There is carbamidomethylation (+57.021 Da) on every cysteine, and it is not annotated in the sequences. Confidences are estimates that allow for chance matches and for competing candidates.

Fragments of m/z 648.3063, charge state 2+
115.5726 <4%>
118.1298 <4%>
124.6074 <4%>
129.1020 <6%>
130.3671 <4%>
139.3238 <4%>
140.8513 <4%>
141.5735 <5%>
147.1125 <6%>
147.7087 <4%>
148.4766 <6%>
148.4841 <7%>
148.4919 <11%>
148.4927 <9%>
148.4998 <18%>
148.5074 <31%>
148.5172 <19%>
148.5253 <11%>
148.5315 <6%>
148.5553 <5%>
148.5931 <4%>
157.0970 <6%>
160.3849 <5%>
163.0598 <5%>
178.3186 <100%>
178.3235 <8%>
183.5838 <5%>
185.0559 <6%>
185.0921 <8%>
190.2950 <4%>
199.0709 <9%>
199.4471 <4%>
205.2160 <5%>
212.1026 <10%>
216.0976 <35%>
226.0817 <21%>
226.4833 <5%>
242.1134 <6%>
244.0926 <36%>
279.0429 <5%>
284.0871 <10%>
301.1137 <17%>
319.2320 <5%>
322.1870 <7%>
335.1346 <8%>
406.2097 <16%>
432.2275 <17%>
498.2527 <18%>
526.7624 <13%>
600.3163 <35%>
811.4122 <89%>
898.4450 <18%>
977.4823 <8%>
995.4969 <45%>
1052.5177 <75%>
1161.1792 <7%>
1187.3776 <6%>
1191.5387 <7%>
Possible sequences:
* NEGPSPNPAGPMK (firm)
PTMs: none; Elemental formula: C54H86N16O19S; Error: +0.4 ppm; Matched intensity: 58%; Backbone bonds with an ion: 7 of 12; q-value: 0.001; Measured neutral mass: 1294.598 Da
What each peak is: 147.1125 y1, 432.2275 y4, 600.3163 y6, 811.4122 y8, 406.2097 y8^2, 898.4450 y9, 995.4969 y10, 498.2527 y10^2, 1052.5177 y11, 526.7624 y11^2, 244.0926 b2, 301.1137 b3, 129.1020 y1-H2O, 977.4823 y10-H2O, 226.0817 b2-H2O, 284.0871 b3-NH3, 216.0976 a2, 157.0970 PS-CO internal, 185.0921 PS internal, 212.1026 PN internal, 242.1134 GPS internal

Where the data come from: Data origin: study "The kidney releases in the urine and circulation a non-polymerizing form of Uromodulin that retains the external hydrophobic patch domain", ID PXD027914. Sample details: organism: Homo sapiens; method: Orbitrap Fusion Lumos, trypsin digest, EThcD. The protease here was trypsin. MS2 fragmentation method: HCD.